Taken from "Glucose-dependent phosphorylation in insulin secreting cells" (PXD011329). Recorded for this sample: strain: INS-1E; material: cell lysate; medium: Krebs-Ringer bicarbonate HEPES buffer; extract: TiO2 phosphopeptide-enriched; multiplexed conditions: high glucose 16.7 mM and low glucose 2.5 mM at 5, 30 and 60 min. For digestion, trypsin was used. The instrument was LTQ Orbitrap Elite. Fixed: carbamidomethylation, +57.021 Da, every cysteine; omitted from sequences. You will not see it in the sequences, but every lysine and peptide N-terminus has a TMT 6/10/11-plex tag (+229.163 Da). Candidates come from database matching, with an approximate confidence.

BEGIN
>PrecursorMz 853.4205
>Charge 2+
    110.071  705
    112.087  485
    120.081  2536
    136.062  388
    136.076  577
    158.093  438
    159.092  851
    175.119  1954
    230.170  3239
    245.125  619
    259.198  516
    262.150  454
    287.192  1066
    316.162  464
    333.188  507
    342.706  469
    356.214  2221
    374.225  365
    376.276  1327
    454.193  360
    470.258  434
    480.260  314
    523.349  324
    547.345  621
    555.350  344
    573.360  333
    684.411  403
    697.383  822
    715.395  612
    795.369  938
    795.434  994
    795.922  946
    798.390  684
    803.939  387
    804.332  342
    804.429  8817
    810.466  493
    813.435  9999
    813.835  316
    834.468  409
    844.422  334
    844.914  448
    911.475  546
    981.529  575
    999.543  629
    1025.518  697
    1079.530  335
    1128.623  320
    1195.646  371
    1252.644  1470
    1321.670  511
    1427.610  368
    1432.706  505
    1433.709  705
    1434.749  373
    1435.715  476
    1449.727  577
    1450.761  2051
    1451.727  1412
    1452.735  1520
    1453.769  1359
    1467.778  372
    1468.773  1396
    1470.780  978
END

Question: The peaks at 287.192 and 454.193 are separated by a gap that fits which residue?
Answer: The difference is 167.001, which corresponds to serine (S) with phosphorylation, residue mass 166.998.

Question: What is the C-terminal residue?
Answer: R = arginine.

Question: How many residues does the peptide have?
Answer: Residue count: 14.

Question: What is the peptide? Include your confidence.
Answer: GS(+79.97)GGLNLGNFFASR
Chance of being right: 99%

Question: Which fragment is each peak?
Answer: 175.119 y1, 262.150 y2, 333.188 y3, 480.260 y4, 798.390 y7, 911.475 y8, 1025.518 y9, 1252.644 y12, 287.192 b1, 454.193 b2, 795.369 b6, 158.093 y1-NH3, 245.125 y2-NH3, 316.162 y3-NH3, 1321.670 y13-H3PO4, 356.214 b2-H3PO4, 470.258 b4-H3PO4, 697.383 b6-H3PO4, 810.466 b7-H3PO4, 981.529 b9-H3PO4, 259.198 a1, 804.429 prec-H3PO4(2+), 112.087 imm R-NH3, 120.081 imm F, 230.170 intact tag